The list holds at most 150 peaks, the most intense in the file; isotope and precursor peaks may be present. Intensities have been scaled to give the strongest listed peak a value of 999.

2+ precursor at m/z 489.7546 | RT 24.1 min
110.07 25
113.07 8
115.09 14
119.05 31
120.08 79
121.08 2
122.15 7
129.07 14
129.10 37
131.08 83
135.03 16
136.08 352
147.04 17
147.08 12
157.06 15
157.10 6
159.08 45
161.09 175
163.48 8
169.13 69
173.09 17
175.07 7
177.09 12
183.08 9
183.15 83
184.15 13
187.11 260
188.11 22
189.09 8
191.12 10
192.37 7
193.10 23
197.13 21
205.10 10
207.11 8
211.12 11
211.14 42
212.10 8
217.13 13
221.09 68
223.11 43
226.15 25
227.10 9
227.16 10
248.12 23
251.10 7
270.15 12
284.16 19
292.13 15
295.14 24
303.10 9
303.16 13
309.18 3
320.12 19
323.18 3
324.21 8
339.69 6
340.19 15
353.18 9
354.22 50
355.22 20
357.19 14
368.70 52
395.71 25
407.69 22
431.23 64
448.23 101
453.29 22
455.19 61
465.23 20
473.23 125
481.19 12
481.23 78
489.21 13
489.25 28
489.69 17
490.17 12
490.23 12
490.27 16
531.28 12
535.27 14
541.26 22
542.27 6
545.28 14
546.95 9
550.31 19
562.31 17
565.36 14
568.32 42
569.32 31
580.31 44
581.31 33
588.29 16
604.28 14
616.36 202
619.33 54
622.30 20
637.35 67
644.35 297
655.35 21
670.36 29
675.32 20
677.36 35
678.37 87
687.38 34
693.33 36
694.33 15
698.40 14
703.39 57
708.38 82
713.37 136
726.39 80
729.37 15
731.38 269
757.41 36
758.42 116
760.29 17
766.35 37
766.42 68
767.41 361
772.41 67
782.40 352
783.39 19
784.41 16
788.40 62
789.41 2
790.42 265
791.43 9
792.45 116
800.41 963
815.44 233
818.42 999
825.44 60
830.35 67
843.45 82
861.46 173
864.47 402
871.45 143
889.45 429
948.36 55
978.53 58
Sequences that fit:
- YGARPVSSAA (0.99)
Elemental formula: C42H67N13O14; Calculated mass: 977.4930 Da; Mass error: +1.6 ppm; Bonds covered: 9 of 9; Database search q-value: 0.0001; Protein: Keratin, type I cytoskeletal 18 (KRT18, P05783); Order not shown by the fragments: none
What each peak is: 818.42: b8, 800.41: b8-18, 889.45: b9, 136.08: imm(Y), 644.35: b6, 731.38: b7, 790.42: a8, 187.11: internal VS, 815.44: y9, 616.36: a6, 161.09: y2, 861.46: a9, 871.45: b9-18, 713.37: b7-18, 758.42: y8, 448.23: b4, 131.08: internal SA-28, 169.13: internal PV-28, 221.09: b2, 703.39: a7, 159.08: internal SA, 687.38: y7, 193.10: a2, 248.12: y3, 188.11: internal VS iso1, 197.13: internal PV, 284.16: internal PVS, 157.06: internal SS-18, 292.13: b3, 129.07: internal GA, 545.28: b5, 357.19: b7-18^2, 531.28: y6, 147.08: internal SS-28, 791.43: a8 iso1, 175.07: internal SS

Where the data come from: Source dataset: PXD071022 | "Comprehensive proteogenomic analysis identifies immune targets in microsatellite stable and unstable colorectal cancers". Sample: Homo sapiens. The peptides went into the measurement without being digested by a protease. The experiment used Orbitrap Ascend as its mass spectrometer.